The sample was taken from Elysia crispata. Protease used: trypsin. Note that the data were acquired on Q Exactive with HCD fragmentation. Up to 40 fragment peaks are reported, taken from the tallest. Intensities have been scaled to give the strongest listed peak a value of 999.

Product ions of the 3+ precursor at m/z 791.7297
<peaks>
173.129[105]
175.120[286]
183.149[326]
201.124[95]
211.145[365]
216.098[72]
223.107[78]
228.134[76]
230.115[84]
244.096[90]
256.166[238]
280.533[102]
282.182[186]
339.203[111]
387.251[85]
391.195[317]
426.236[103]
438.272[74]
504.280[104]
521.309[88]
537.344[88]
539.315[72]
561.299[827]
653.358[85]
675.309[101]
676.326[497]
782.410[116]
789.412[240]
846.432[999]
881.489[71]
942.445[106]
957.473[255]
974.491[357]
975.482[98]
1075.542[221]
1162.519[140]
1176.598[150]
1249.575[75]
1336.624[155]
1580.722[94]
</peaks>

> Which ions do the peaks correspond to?
175.120 → y1+
391.195 → y3+
504.280 → y4+
561.299 → y5+
676.326 → y6+
789.412 → y7+
846.432 → y8+
974.491 → y9+
1075.542 → y10+
1176.598 → y11+
1336.624 → y12+
256.166 → b3+
537.344 → b6+
957.473 → y9-NH3+
173.129 → int(SI-CO)
183.149 → int(PL-CO)
201.124 → int(SI)
211.145 → int(PL)
216.098 → int(AGS)
228.134 → int(IN)
230.115 → int(TQ)
244.096 → int(NE)
282.182 → int(PLA)
339.203 → int(PLAG)
426.236 → int(PLAGS)

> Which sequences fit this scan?
GVVPLAGSINEC(cam)TTQGLDGLSER, probability 0.99

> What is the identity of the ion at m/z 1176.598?
The peak at m/z 1176.598 belongs to y11+, i.e. the last 11 residues (TTQGLDGLSER), charge 1+.